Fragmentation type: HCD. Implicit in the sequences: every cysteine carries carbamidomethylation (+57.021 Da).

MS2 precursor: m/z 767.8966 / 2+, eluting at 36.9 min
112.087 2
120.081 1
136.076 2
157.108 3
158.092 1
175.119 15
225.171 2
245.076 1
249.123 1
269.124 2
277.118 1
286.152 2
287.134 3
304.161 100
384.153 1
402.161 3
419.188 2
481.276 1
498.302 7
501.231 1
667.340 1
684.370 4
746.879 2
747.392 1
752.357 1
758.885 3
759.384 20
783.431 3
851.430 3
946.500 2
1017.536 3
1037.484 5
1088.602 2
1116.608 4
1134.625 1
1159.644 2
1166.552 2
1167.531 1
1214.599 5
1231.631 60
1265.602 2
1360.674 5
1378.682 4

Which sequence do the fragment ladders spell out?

For the precursor at m/z 767.8966 in charge state 2+, the neutral mass is 1533.779 Da.

The y ions, taken from the C-terminus, build up from water plus a proton (19.018):
y1 175.119: +156.101 = R
y2 304.161: +129.042 = E
y3 419.188: +115.027 = D
y(n) 752.357: +333.169 = residues not identified by this step
y(n) 851.430: +99.073 = V
y(n) 1037.484: +186.054 = a gap (could be A + D, or E + G, in either order)
y(n) 1265.602: +228.118 = a gap (could be D + L/I, or E + V, in either order)
y(n) 1378.682: +113.080 = L/I
End of the y ladder to MH+: 156.10 = R

With a proton (1.007) as the starting point, the b ladder from the N-terminus reads:
b(n) 498.302: +497.295 = residues not identified by this step
b(n) 684.370: +186.068 = a gap (could be W, or A + D, or E + G, in either order)
b(n) 783.431: +99.061 = V
b(n) 946.500: +163.069 = Y
b(n) 1017.536: +71.036 = A
b(n) 1116.608: +99.072 = V
b(n) 1231.631: +115.023 = D
b(n) 1360.674: +129.043 = E
Taking water and the last b ion from MH+ leaves 156.10 = R

These steps get as far as RL(228.118 Da)(186.068 Da)VYAVDER, leaving the gaps open. L = Leu or Ile.

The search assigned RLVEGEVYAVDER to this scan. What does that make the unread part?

228.118 Da is VE, whose residues add up to 228.111.
186.068 Da is GE, whose residues add up to 186.064.
The whole peptide comes to 1533.779 Da, against 1533.779 measured.

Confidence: 99%
Assignments:
112.087: R-17 immonium
136.076: Y immonium
157.108: y1-18
158.092: y1-17
175.119: y1
245.076: int(DE)
286.152: y2-18
287.134: y2-17
304.161: y2
402.161: y3-17
419.188: y3
481.276: b4-17
498.302: b4
501.231: y4-17
667.340: b6-17
684.370: b6
752.357: y6
758.885: prec-18(2+)
759.384: prec-17(2+)
783.431: b7
851.430: y7
946.500: b8
1017.536: b9
1037.484: y9
1116.608: b10
1214.599: b11-17
1231.631: b11
1265.602: y11
1360.674: b12
1378.682: y12